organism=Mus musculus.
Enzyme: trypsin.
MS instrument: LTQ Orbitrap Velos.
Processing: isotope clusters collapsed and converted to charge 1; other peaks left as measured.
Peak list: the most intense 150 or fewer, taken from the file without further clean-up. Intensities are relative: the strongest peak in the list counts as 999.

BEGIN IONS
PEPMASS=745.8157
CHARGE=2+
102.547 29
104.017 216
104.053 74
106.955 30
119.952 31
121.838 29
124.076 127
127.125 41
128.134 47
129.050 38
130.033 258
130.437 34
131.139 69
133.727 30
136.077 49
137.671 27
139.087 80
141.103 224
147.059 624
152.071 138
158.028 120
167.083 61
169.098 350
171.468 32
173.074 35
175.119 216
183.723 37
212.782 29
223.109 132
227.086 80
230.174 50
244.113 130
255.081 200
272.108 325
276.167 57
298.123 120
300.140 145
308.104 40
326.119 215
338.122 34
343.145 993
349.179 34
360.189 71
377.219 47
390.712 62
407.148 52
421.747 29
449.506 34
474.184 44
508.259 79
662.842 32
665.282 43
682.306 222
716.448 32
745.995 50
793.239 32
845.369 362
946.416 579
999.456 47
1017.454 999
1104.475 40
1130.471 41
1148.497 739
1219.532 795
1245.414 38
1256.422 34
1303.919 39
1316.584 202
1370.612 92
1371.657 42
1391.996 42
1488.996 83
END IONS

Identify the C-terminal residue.
The residue is arginine (R).

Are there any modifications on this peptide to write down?
Yes. The peptide carries the following: propionamide on C1 and propionamide on C8.

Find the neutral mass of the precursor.
Result 1489.617 Da; calc: (m/z − 1.00728) × 2.

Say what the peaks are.
  104.053 M immonium
  127.125 reporter
  128.134 reporter
  131.139 reporter
  136.077 Y immonium
  141.103 int PA-CO
  147.059 a1
  169.098 int PA
  175.119 y1
  244.113 a2
  272.108 b2
  276.167 y2
  300.140 int PAM
  343.145 b3
  360.189 y3-NH3
  377.219 y3
  474.184 b4
  508.259 y4
  665.282 y5-NH3
  682.306 y5
  845.369 y6
  946.416 y7
  1017.454 y8
  1148.497 y9
  1219.532 y10
  1316.584 y11

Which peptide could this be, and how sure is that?
1. C(+71.04)PAMATYC(+71.04)MTTR: almost certain, 99%

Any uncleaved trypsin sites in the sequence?
Missed cleavages: none.

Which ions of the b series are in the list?
b2, b3 and b4.

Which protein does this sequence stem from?
Ly-6/neurotoxin-like protein 1 (Lynx1, P0DP60), residues 39 to 50.

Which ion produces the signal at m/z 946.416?
You are looking at y7 at m/z 946.416, which corresponds to the last 7 residues (TYCMTTR), charge 1+.